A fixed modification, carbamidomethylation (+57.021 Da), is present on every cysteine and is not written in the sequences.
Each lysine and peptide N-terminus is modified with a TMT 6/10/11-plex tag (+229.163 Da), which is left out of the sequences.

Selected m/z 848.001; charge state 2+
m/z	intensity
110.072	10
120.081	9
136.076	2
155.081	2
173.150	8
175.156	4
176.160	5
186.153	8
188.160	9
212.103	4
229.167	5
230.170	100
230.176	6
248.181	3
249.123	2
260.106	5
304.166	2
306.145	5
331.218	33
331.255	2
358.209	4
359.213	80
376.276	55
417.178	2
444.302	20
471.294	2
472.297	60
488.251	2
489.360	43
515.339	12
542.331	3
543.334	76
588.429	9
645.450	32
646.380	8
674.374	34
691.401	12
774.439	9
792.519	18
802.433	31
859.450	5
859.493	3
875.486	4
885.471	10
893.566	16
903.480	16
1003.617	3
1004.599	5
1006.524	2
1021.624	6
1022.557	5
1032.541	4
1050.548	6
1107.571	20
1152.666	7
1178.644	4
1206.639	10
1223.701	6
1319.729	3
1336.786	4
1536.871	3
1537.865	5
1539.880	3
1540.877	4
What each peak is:
376.276	y1
489.360	y2
588.429	y3
645.450	y4
792.519	y5
893.566	y6
1021.624	y7
1152.666	y8
1223.701	y9
1336.786	y10
359.213	b1
472.297	b2
543.334	b3
674.374	b4
802.433	b5
903.480	b6
1050.548	b7
1107.571	b8
1206.639	b9
1319.729	b10
1003.617	y7-H2O
1004.599	y7-NH3
885.471	b6-H2O
1032.541	b7-H2O
331.218	a1
444.302	a2
515.339	a3
646.380	a4
774.439	a5
875.486	a6
1022.557	a7
1178.644	a9
249.123	internal TF
260.106	internal MQ
304.166	internal FGV
306.145	internal TFG
120.081	imm F
230.170	whole tag
Call: ELAMQTFGVLK
Estimated confidence: secure
Could also be: none
Modified residues: only the fixed ones; Backbone bonds with an ion: 10 of 10; Protein: ATP-dependent RNA helicase DDX18 (DDX18, Q9NVP1); Position in protein: 262-272; Neutral mass: 1693.987 Da; Order not fixed by the main ion series: none

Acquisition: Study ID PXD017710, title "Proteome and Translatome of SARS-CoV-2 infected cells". The sample comes from Homo sapiens. Digestion protease: trypsin. Spectra were recorded on Q Exactive HF using HCD fragmentation.